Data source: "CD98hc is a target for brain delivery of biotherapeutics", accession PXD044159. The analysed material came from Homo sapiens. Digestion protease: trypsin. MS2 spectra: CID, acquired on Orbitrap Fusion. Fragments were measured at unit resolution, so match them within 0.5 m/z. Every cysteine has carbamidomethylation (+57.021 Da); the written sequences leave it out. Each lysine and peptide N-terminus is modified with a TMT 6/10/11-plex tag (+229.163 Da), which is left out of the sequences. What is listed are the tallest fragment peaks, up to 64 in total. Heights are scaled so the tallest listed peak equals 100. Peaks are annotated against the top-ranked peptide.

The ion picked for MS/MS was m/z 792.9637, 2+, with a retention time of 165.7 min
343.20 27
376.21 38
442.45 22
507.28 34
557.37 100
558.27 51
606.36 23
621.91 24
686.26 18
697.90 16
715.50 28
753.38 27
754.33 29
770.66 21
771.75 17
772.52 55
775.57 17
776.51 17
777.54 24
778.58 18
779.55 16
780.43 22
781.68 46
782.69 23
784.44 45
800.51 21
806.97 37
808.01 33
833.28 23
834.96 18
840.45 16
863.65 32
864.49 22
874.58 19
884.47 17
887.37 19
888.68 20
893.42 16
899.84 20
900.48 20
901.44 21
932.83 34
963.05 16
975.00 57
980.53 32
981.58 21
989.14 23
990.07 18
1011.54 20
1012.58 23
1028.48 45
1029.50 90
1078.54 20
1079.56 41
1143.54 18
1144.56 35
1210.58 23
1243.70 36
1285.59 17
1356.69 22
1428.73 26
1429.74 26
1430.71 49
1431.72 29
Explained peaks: [(376.21, "y1"), (507.28, "y2"), (606.36, "y3"), (753.38, "y4"), (900.48, "y5"), (1028.48, "y6"), (1143.54, "y7"), (621.91, "y8++"), (343.20, "b1"), (557.37, "b3"), (1078.54, "b7"), (1011.54, "y6-NH3")]
Shortlist:
1) LVDQFFVMK [99%]
Modifications: only the fixed ones; Elemental formula: C70[13C]8H123N13[15N]2O17S; Monoisotopic mass: 1583.9151 Da; Precursor error: -1.4 ppm; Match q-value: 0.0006; Taxon: Homo sapiens; Order not shown by the fragments: none